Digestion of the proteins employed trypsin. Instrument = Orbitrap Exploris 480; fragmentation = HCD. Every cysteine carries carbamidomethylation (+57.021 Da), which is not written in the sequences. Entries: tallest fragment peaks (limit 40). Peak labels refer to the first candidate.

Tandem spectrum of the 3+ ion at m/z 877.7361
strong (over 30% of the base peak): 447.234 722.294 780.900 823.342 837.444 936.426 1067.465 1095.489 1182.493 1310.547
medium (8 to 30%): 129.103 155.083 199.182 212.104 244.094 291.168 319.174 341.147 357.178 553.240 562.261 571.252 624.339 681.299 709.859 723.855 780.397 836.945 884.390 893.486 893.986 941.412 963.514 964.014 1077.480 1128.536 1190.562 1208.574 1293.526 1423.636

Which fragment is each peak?
y3+ +SGR 319.174, y4+ +Q 447.234, y5+ +D 562.261, y6+ +C 722.294, y7+ +T 823.342, y8+ +L 936.426, y9+ +M 1067.465, y10+ +D 1182.493, y11+ +Q 1310.547, y12+ +L 1423.636, b8+ 571.252, b13+ 884.390, b14+ +G 941.412, b16+ +PG 1095.489, b17+ +L 1208.574, y11-NH3+ 1293.526, b8-H2O+ 553.240, b10-H2O+ 681.299, b16-H2O+ 1077.480, b17-H2O+ 1190.562, int. GP 155.083, int. GPG 212.104, int. QD 244.094, int. LQD 357.178, int. PGLLQD 624.339

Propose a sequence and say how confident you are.
GAGEGAGAGAGGAGPGLLQDMLTCDQSGR (near certain, 99%)

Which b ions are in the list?
b8, b13, b14, b16 and b17.

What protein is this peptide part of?
116 kDa U5 small nuclear ribonucleoprotein component (LOC113494621, A0A7E5VKK1), residues 463 to 491.

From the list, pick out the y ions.
y3, y4, y5, y6, y7, y8, y9, y10, y11 and y12.